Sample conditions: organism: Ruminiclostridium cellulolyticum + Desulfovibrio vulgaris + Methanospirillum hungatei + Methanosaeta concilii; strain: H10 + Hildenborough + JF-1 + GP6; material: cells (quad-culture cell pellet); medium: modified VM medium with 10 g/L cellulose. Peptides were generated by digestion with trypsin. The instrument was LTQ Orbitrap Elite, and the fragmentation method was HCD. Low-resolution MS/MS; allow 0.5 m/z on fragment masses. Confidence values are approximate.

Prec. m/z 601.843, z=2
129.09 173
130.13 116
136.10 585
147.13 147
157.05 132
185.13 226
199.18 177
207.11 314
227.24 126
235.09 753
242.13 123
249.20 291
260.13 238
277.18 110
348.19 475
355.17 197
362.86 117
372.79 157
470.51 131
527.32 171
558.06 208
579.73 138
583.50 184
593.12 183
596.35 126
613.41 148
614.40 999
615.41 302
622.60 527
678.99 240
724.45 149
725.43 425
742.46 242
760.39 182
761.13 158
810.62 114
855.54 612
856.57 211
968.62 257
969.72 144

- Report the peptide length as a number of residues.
  Length: 11 residues.

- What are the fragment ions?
  147.13: y1; 260.13: y2; 614.40: y6; 742.46: y7; 855.54: y8; 968.62: y9; 235.09: b2; 348.19: b3; 129.09: y1-H2O; 242.13: y2-H2O; 596.35: y6-H2O; 724.45: y7-H2O; 725.43: y7-NH3; 362.86: y7-H2O^2; 207.11: a2; 593.12: precursor-H2O^2; 615.41: y6 13C; 856.57: y8 13C; 969.72: y9 13C

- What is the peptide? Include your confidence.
  YAIIQPAADLK
Certainty: 0.99

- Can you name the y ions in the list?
  y1, y2, y6, y7, y8 and y9.

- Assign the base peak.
  mz=614.40; ion=y6; description=the last 6 residues (PAADLK), charge 1+

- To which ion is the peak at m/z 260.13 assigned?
  The peak at m/z 260.13 belongs to y2, i.e. the last 2 residues (LK), charge 1+.

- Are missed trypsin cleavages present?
  No missed cleavages.